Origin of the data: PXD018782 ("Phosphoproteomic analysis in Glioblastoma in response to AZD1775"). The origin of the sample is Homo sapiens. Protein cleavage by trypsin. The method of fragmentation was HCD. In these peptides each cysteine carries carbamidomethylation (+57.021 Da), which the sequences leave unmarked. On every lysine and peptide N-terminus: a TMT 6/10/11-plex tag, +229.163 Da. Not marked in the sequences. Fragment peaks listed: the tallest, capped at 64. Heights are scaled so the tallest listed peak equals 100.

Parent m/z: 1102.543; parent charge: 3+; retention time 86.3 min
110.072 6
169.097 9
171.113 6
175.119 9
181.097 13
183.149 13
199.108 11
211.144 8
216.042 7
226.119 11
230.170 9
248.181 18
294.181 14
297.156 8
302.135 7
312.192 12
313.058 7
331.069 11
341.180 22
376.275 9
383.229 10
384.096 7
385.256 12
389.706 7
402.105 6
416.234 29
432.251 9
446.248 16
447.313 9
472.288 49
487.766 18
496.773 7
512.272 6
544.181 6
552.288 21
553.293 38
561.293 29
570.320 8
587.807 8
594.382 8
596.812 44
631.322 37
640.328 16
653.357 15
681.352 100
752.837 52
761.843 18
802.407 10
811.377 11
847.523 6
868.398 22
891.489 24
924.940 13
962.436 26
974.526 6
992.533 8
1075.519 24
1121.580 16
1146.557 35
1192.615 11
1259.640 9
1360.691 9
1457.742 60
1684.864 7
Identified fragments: 110.072: imm H, 171.113: int(PT-CO), 175.119: y1+, 181.097: int(PT-H2O), 183.149: int(PL-CO), 199.108: int(PT), 211.144: int(PL), 216.042: imm Y(ph), 226.119: int(QP), 230.170: intact tag, 294.181: int(PLT-H2O), 302.135: int(TEA), 312.192: int(PLT), 313.058: int(SY[Phospho]-H2O), 331.069: int(SY[Phospho]), 341.180: b4++, 383.229: int(PTIA), 384.096: int(ASY[Phospho]-H2O), 385.256: y3+, 389.706: b5++, 402.105: int(ASY[Phospho]), 416.234: b2+, 446.248: b6++, 472.288: y4+, 487.766: b7-H2O++, 496.773: b7++, 512.272: int(PLTEA), 544.181: int(SY[Phospho]VN), 552.288: b8-H2O++, 553.293: b3+, 561.293: b8++, 587.807: b9-H2O++, 596.812: b9++, 631.322: b10-H2O++, 640.328: b10++, 653.357: a4+, 681.352: b4+, 752.837: b11-H2O++, 761.843: b11++, 802.407: y7+, 811.377: b12++, 868.398: b13++, 891.489: b6+, 924.940: b14++, 962.436: y8+, 974.526: b7-H2O+, 992.533: b7+, 1075.519: y9+, 1121.580: b8+, 1146.557: y10+, 1192.615: b9+, 1259.640: y11+, 1360.691: y12+, 1457.742: y13+, 1684.864: y15+
Suggested sequence: ADHQPLTEASY[Phospho]VNLPTIALCNTDSPLR (confidence 0.98)
Intensity explained: 92% | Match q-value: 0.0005